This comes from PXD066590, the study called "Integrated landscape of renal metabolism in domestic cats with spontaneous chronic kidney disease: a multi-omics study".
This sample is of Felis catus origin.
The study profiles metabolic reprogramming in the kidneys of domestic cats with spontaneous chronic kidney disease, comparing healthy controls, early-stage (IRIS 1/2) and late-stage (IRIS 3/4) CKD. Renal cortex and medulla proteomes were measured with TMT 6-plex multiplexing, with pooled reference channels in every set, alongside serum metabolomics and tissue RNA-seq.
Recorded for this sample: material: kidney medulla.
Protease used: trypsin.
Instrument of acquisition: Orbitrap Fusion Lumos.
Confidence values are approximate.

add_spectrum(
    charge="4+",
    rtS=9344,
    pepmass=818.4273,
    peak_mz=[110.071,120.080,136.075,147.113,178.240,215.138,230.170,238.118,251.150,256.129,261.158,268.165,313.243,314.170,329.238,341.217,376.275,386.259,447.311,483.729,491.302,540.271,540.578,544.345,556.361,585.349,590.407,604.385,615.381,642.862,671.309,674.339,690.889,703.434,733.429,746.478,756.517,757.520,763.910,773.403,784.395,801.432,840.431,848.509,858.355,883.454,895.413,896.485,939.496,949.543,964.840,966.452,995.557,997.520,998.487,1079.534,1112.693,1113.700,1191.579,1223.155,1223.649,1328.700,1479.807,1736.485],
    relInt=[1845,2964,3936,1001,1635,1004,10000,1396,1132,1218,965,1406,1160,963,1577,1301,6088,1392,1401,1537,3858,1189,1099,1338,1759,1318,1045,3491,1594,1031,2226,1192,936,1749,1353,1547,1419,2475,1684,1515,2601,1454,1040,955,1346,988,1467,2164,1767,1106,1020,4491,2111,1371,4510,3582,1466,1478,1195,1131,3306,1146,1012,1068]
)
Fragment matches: {"376.28": "y1", "491.30": "y2", "604.39": "y3", "733.43": "y4", "896.49": "y5", "995.56": "y6", "1223.65": "y8", "251.15": "b2", "895.41": "b8", "966.45": "b9", "483.73": "b9++", "1079.53": "b10", "540.27": "b10++", "238.12": "internal-PTG-H2O", "256.13": "internal-PTG", "268.17": "internal-GIP", "314.17": "internal-EAI", "341.22": "internal-LNL", "110.07": "imm(H)", "136.08": "imm(Y)", "230.17": "whole tag"}
Suggested sequence: HLEGLSEEAIMELNLPTGIPMVYELDK[+229.1629]
Conf.: 90%
PTMs: a TMT 6/10/11-plex tag on K27
Monoisotopic mass: 3269.6766 Da
Observed mass: 3269.680 Da
Stretches of unproven order: H1-L2, E3-E8, M11-I19, P20-M21